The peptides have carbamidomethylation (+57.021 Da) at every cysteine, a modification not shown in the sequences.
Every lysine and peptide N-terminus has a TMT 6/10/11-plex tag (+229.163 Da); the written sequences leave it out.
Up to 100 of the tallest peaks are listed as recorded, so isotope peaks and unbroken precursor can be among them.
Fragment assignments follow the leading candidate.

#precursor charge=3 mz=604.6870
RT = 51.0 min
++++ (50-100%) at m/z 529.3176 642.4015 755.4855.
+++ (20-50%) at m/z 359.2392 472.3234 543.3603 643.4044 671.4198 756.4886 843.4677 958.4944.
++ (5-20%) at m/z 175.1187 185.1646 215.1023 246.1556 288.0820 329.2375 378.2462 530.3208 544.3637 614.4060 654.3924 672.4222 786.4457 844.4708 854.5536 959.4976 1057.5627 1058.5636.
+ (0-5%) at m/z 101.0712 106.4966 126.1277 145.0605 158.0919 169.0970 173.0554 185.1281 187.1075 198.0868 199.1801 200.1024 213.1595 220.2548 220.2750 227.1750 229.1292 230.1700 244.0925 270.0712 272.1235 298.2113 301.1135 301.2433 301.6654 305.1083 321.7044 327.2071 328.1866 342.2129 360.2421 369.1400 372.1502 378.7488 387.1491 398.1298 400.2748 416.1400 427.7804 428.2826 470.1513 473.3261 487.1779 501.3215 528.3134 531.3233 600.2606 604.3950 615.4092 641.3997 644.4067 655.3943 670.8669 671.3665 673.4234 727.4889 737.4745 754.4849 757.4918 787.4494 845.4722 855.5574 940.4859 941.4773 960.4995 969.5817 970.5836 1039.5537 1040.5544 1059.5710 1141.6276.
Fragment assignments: 101.0712 immonium Q | 126.1277 reporter | 145.0605 internal DG-28 | 158.0919 y1-17 | 173.0554 internal DG | 175.1187 y1 | 185.1281 internal AI | 185.1646 internal LV-28 | 187.1075 internal VD-28 | 199.1801 internal IL-28 | 200.1024 internal QA | 213.1595 internal LV | 215.1023 internal VD | 227.1750 internal IL | 229.1292 y2-17 | 230.1700 whole tag | 244.0925 internal DQ | 246.1556 y2 | 272.1235 internal VDG | 288.0820 internal DGD | 298.2113 internal AIL | 301.1135 internal GDQ | 301.2433 a1 | 328.1866 internal LVD | 329.2375 b1 | 342.2129 y3-17 | 359.2392 y3 | 360.2421 y3 M+1 | 372.1502 internal GDQA | 387.1491 internal VDGD | 400.2748 b2 | 416.1400 internal DGDQ | 472.3234 y4 | 473.3261 y4 M+1 | 501.3215 a3 | 529.3176 b3 | 530.3208 b3 M+1 | 531.3233 b3 M+2 | 543.3603 y5 | 544.3637 y5 M+1 | 614.4060 a4 | 615.4092 a4 M+1 | 642.4015 b4 | 643.4044 b4 M+1 | 644.4067 b4 M+2 | 654.3924 y6-17 | 655.3943 y6-17 M+1 | 671.4198 y6 | 672.4222 y6 M+1 | 673.4234 y6 M+2 | 727.4889 a5 | 737.4745 b5-18 | 755.4855 b5 | 756.4886 b5 M+1 | 757.4918 b5 M+2 | 786.4457 y7 | 787.4494 y7 M+1 | 843.4677 y8 | 844.4708 y8 M+1 | 845.4722 y8 M+2 | 854.5536 b6 | 855.5574 b6 M+1 | 940.4859 y9-18 | 958.4944 y9 | 959.4976 y9 M+1 | 960.4995 y9 M+2 | 969.5817 b7 | 970.5836 b7 M+1 | 1039.5537 y10-18 | 1040.5544 y10-18 M+1 | 1057.5627 y10 | 1058.5636 y10 M+1 | 1059.5710 y10 M+2 | 1141.6276 b9
Best candidate: VAEILVDGDQAILAR, 0.99
PTMs: only the fixed ones
Chemical formula: C77[13C]4H139N20[15N]O25
Calculated monoisotopic mass: 1811.0356 Da
Share of listed intensity explained: 93%
Bond coverage: 14 of 14
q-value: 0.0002
Protein match: Diaminopimelate decarboxylase (lysA, A0ABX6NBZ9)
Species: Oceanidesulfovibrio marinus
Precursor neutral mass: 1811.039 Da
Order taken from the database: none

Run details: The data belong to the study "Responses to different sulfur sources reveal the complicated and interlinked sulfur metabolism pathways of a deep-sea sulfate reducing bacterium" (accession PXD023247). Derived from Oceanidesulfovibrio marinus. The sample: run type: fraction series; strain: CS1; material: cells. Protein cleavage by trypsin. Fragmentation by HCD; spectra measured on Q Exactive Plus.